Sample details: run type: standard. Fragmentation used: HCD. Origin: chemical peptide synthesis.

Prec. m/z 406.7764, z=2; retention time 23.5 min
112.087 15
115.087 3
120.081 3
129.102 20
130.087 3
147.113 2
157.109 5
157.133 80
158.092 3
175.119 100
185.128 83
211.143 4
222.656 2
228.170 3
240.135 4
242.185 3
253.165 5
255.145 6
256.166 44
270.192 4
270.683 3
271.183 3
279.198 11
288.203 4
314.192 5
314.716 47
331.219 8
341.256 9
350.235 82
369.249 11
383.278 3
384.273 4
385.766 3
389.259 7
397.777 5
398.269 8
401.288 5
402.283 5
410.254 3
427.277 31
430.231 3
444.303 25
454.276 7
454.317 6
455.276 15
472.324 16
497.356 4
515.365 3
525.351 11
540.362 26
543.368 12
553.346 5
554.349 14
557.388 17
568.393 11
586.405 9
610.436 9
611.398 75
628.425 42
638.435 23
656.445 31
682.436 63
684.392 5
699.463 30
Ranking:
  LAAILRR (confidence 0.99)
Mods: none; Molecular formula: C36H69N13O8; Precursor error: -1.2 ppm; Intensity explained: 78%; Neutral mass: 811.538 Da
Identified fragments:
ion	m/z
y1	175.119
y2	331.219
y3	444.303
y4	557.388
y4^2	279.198
y5	628.425
y5^2	314.716
y6	699.463
y6^2	350.235
b2	185.128
b3	256.166
b4	369.249
b6	638.435
y1-H2O	157.109
y1-NH3	158.092
y2-NH3	314.192
y3-NH3	427.277
y4-NH3	540.362
y4-NH3^2	270.683
y5-NH3	611.398
y6-NH3	682.436
a2	157.133
a3	228.170
a4	341.256
a6	610.436
internal LR	270.192
internal ILR	383.278
internal AILR	454.317
Imm-R-NH3	112.087